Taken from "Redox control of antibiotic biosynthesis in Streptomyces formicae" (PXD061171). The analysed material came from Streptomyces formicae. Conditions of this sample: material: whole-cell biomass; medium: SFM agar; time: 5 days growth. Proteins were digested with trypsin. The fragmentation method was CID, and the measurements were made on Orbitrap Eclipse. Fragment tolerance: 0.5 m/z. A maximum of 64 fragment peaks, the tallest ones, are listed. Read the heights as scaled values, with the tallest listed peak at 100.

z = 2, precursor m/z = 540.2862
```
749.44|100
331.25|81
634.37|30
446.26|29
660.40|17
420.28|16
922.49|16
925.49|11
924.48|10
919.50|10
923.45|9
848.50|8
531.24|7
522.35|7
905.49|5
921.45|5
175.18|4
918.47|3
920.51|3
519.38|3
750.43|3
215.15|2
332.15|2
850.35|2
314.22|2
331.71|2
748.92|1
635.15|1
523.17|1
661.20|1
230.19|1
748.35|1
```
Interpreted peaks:
ion	m/z
y1	175.18
y2-NH3	215.15
y3-NH3	314.22
y3	331.25
b1	420.28
y4	446.26
b2	519.38
prec-H2O++	531.24
b3	634.37
y6	660.40
b4	749.44
b4 isotope	750.43
b5	848.50
b6	905.49
Possible sequences: {"[TMTpro]-DVDDVGR": "99%"}
Modifications: a TMTpro tag on the N-terminus; Calculated monoisotopic mass: 1078.5579 Da; Precursor mass error: -0.1 ppm; Matched intensity: 78%; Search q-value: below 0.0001; From protein: Translation initiation inhibitor, yjgF family (KY5_2026c, A0A291Q6H6); Protein positions: 86-92; Species: Streptomyces formicae; Observed mass: 1078.558 Da; Order taken from the database: none